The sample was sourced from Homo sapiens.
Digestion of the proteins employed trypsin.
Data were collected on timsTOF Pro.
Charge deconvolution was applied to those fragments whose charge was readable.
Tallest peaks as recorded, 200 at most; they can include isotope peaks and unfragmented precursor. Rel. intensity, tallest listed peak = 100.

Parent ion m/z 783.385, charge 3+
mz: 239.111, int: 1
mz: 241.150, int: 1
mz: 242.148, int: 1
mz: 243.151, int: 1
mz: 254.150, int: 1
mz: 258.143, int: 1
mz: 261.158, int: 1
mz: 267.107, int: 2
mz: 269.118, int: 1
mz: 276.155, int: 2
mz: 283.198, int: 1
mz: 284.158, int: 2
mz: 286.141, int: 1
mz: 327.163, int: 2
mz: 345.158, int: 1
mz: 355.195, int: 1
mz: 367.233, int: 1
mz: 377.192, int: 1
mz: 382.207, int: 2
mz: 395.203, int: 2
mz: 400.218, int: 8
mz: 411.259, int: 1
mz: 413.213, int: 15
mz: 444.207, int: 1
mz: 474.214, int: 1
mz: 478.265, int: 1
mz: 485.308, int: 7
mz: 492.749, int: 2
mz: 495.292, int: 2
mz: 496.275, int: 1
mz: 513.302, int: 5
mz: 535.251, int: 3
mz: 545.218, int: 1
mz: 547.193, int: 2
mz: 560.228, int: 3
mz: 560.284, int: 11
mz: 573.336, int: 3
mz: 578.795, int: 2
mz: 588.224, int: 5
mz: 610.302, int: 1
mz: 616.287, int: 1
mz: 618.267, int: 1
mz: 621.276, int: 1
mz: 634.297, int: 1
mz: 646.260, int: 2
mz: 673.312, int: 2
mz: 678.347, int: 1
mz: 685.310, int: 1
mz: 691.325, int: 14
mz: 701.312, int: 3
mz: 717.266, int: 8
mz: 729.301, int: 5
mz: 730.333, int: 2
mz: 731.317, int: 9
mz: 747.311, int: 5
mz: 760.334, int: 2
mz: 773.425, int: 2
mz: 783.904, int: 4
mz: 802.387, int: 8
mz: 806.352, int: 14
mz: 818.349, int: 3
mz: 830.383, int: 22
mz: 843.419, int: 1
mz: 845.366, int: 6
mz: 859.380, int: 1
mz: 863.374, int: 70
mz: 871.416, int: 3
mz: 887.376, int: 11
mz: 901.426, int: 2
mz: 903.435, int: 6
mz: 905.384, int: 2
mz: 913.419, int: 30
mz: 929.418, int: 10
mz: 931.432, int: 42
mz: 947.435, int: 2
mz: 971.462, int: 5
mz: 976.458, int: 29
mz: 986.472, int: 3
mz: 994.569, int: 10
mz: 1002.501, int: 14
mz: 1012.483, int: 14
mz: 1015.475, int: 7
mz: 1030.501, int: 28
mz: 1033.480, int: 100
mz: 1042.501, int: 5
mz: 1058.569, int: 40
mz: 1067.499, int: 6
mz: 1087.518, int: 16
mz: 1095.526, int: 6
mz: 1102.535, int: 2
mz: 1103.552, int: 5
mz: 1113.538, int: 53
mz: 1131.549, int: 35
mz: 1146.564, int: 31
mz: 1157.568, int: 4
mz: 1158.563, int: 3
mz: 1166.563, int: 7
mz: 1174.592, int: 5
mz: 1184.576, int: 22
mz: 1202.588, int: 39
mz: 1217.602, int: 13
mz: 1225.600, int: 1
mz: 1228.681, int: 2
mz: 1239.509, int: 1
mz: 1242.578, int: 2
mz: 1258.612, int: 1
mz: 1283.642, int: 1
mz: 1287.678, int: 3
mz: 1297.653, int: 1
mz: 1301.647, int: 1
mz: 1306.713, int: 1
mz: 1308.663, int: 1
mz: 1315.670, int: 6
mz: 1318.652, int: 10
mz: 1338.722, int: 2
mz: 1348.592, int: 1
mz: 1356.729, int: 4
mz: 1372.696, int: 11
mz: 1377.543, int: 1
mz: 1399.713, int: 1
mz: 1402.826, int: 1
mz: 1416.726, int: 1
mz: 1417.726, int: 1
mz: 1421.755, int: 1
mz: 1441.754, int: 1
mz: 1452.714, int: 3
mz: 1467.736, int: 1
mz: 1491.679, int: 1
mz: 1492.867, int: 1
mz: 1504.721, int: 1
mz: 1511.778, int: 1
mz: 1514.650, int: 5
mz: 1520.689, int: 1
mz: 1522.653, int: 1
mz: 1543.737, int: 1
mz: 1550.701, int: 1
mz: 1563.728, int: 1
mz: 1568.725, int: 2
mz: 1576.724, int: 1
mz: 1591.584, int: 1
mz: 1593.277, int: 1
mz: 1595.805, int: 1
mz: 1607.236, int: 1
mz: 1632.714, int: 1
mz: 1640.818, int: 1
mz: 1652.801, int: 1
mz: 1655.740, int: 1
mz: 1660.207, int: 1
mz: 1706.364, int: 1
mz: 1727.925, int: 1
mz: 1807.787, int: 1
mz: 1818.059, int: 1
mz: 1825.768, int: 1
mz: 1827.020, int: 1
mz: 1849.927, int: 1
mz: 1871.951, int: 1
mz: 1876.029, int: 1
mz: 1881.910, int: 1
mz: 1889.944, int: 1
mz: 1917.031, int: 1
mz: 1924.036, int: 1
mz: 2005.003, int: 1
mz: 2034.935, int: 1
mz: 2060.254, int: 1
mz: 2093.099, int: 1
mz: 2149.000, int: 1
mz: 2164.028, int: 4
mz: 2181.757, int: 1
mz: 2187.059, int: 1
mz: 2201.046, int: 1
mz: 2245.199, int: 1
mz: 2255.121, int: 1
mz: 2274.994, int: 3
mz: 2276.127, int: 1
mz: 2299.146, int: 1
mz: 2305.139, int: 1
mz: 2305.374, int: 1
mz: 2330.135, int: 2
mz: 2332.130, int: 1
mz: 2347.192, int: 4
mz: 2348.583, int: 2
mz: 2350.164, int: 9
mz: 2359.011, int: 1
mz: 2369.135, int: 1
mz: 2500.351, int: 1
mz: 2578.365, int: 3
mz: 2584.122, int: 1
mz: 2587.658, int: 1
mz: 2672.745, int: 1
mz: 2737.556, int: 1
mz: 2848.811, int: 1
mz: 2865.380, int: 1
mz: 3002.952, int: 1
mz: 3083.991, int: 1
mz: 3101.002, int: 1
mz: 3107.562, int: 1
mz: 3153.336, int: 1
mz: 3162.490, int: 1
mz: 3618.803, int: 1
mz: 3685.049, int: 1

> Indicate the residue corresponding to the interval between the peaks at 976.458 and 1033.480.
The gap is 57.022, which matches glycine (G), residue mass 57.021.

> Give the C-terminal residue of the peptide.
Residue: lysine (K).

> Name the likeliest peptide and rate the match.
1) ALC[+57.0215]DRDVTVTAIGIGDMFHEK: confident

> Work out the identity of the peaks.
1033.480 y9, 863.374 y7, 1113.538 b10-H2O, 931.432 b8, 1202.588 b11, 1131.549 b10, 1146.564 y10, 913.419 b8-H2O, 976.458 y8, 1030.501 b9, 830.383 b7, 1184.576 b11-H2O, 413.213 y3, 691.325 y5, 806.352 y6, 1012.483 b9-H2O, 1002.501 y18 2+, 1217.602 y11, 1372.696 b13, 560.284 y4, 1318.652 y12, 731.317 b6, 802.387 a7, 1015.475 y9-H2O, 1315.670 b12, 903.435 a8, 845.366 y7-H2O, 1174.592 a11, 1103.552 a10, 2164.028 y19, 1287.678 a12, 673.312 y5-H2O, 267.107 internal HE, 547.193 internal C[+57.0215]DRD, 276.155 y2, 395.203 y3-H2O, 616.287 b5, 545.218 internal MFHE, 345.158 b3, 258.143 y2-H2O, 1297.653 b12-H2O, 286.141 internal IGD, 1871.951 y17-NH3, 1399.713 y13-H2O